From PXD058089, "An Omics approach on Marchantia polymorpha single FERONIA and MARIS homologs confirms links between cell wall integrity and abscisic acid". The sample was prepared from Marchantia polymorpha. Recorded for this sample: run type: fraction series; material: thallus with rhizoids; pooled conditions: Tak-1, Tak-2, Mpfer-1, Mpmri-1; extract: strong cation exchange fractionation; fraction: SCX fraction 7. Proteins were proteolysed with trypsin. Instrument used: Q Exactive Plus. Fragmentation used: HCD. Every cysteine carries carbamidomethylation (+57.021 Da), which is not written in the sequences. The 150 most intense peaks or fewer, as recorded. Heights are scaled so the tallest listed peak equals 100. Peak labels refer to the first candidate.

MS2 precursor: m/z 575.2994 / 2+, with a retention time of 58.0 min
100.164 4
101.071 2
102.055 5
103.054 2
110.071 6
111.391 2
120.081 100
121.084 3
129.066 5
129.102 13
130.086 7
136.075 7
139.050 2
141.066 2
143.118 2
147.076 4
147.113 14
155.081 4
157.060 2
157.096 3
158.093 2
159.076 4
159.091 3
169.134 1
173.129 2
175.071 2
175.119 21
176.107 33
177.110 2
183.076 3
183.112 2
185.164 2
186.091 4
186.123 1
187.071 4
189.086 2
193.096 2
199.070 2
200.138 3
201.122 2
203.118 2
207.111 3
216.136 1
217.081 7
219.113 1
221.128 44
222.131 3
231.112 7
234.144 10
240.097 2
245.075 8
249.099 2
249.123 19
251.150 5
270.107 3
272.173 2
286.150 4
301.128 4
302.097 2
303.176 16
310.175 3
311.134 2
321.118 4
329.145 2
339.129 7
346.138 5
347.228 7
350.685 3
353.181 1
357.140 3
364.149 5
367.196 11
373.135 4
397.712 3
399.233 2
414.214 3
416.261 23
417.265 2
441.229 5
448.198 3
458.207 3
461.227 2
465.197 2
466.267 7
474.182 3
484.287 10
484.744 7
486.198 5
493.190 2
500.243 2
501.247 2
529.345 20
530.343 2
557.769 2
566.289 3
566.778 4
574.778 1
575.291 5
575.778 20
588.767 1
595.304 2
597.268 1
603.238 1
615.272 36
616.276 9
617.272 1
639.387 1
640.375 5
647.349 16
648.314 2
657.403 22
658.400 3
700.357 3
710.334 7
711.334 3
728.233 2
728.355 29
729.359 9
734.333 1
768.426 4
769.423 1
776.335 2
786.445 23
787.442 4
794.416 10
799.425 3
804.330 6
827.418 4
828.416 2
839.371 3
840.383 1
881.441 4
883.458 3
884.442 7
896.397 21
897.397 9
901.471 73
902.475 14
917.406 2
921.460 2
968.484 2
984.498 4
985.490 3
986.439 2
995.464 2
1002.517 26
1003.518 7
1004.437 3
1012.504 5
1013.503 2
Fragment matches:
m/z 101.071: imm Q
m/z 102.055: imm E
m/z 120.081: imm F
m/z 121.084: imm F isotope
m/z 158.093: y1-NH3+
m/z 175.119: y1+
m/z 189.086: int. TD-CO
m/z 199.070: int. TD-H2O
m/z 217.081: int. TD
m/z 221.128: a2+
m/z 222.131: a2+ isotope
m/z 231.112: b2-H2O+
m/z 245.075: int. DE
m/z 249.123: b2+
m/z 286.150: y2-NH3+
m/z 303.176: y2+
m/z 346.138: b3-H2O+
m/z 364.149: b3+
m/z 373.135: int. DEQ
m/z 399.233: y3-NH3+
m/z 416.261: y3+
m/z 417.265: y3+ isotope
m/z 465.197: a4+
m/z 474.182: int. TDEQ
m/z 493.190: b4+
m/z 529.345: y4+
m/z 566.289: precursor-H2O++
m/z 603.238: b5-H2O+
m/z 640.375: y5-NH3+
m/z 657.403: y5+
m/z 658.400: y5+ isotope
m/z 734.333: b6+
m/z 786.445: y6+
m/z 787.442: y6+ isotope
m/z 883.458: y7-H2O+
m/z 884.442: y7-NH3+
m/z 901.471: y7+
m/z 902.475: y7+ isotope
m/z 1002.517: y8+
m/z 1003.518: y8+ isotope
Possible identities: {"FTDEQLLQR": 0.99}
Mods: none
Chemical formula: C50H80N14O17
Error: +1.4 ppm
Share of listed intensity explained: 49%
Bond coverage: 8 of 8
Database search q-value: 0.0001
Neutral mass: 1148.584 Da